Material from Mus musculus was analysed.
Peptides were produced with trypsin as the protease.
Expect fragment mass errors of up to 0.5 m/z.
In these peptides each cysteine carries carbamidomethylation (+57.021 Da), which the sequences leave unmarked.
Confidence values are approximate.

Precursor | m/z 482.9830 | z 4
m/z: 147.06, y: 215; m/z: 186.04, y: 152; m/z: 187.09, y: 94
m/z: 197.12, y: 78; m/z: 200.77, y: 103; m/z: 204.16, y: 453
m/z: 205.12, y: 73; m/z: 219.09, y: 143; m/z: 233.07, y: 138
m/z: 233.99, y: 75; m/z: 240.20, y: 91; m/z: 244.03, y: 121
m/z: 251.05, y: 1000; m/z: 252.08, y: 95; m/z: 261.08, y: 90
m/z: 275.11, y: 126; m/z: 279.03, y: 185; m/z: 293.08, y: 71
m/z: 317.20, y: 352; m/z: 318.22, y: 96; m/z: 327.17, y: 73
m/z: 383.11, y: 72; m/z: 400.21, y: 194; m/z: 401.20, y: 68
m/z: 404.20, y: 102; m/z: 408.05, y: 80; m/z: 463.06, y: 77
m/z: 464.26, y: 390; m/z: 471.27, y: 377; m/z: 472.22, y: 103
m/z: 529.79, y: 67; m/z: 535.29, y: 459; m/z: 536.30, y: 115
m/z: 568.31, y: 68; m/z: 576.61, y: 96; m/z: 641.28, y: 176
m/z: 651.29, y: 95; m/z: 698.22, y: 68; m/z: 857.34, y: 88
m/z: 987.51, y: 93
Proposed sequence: DYEKDKVCNELAM[+15.9949]LGK - confident
Monoisotopic mass: 1927.9019 Da
Mass error: +0.5 ppm
Explained intensity: 56%
Bond coverage: 9 of 15
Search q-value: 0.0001
Stretches of unproven order: D1-Y2, K4-D5, K6-E10
Marked peaks:
| m/z | ion |
|---|---|
| 147.06 | y1 |
| 204.16 | y2 |
| 317.20 | y3 |
| 464.26 | y4 |
| 535.29 | y5 |
| 279.03 | b2 |
| 408.05 | b3 |
| 651.29 | b5 |
| 641.28 | b10(2+) |
| 698.22 | b11(2+) |
| 186.04 | y2-H2O |
| 261.08 | b2-H2O |
| 251.05 | a2 |